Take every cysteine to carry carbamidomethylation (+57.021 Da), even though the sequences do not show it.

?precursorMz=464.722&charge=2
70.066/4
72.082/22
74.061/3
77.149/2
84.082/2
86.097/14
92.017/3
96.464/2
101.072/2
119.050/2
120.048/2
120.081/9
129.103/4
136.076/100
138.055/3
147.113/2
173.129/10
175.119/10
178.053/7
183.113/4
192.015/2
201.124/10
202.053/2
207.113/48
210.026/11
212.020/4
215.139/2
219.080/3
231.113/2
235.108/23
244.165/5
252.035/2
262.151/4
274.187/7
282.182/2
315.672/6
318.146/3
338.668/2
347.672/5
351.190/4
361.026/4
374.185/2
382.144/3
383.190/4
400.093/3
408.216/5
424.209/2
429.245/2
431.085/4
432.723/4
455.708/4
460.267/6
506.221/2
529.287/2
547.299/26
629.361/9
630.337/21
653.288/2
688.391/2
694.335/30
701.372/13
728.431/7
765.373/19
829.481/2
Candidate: YAM[Oxidation]SWVR
Posterior probability: 99%
Theoretical neutral mass: 927.4273 Da
Cleavages seen: 6 of 6
Precursor neutral mass: 927.429 Da
Order taken from the database: none
Ion assignments:
70.066/4 (unassigned)
72.082/22 (V immonium)
74.061/3 (unassigned)
77.149/2 (unassigned)
84.082/2 (unassigned)
86.097/14 (unassigned)
92.017/3 (unassigned)
96.464/2 (unassigned)
101.072/2 (unassigned)
119.050/2 (unassigned)
120.048/2 (unassigned)
120.081/9 (unassigned)
129.103/4 (unassigned)
136.076/100 (Y immonium)
138.055/3 (unassigned)
147.113/2 (unassigned)
173.129/10 (unassigned)
175.119/10 (y(1)+)
178.053/7 (unassigned)
183.113/4 (unassigned)
192.015/2 (unassigned)
201.124/10 (unassigned)
202.053/2 (unassigned)
207.113/48 (a(2)+)
210.026/11 (unassigned)
212.020/4 (unassigned)
215.139/2 (unassigned)
219.080/3 (int. AM[Oxidation])
231.113/2 (unassigned)
235.108/23 (b(2)+)
244.165/5 (unassigned)
252.035/2 (unassigned)
262.151/4 (unassigned)
274.187/7 (y(2)+)
282.182/2 (unassigned)
315.672/6 (y(5)-CH4SO++)
318.146/3 (b(3)-CH4SO+)
338.668/2 (y(5)-H2O++)
347.672/5 (y(5)++)
351.190/4 (y(6)-CH4SO++)
361.026/4 (unassigned)
374.185/2 (y(6)-H2O++)
382.144/3 (b(3)+)
383.190/4 (y(6)++)
400.093/3 (unassigned)
408.216/5 (unassigned)
424.209/2 (unassigned)
429.245/2 (unassigned)
431.085/4 (unassigned)
432.723/4 (parent-CH4SO++)
455.708/4 (unassigned)
460.267/6 (y(3)+)
506.221/2 (unassigned)
529.287/2 (y(4)-H2O+)
547.299/26 (y(4)+)
629.361/9 (unassigned)
630.337/21 (y(5)-CH4SO+)
653.288/2 (unassigned)
688.391/2 (unassigned)
694.335/30 (y(5)+)
701.372/13 (y(6)-CH4SO+)
728.431/7 (unassigned)
765.373/19 (y(6)+)
829.481/2 (unassigned)

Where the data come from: Species listed for the study: Caenorhabditis briggsae and Pristionchus pacificus. Experimental condition: material: whole animals (gravid adults); genotype: wild type; treatment: IgG control (rabbit IgG); time: adult; extract: immunoprecipitation. Cleaved with trypsin. Recorded with HCD fragmentation (instrument: Q Exactive Plus).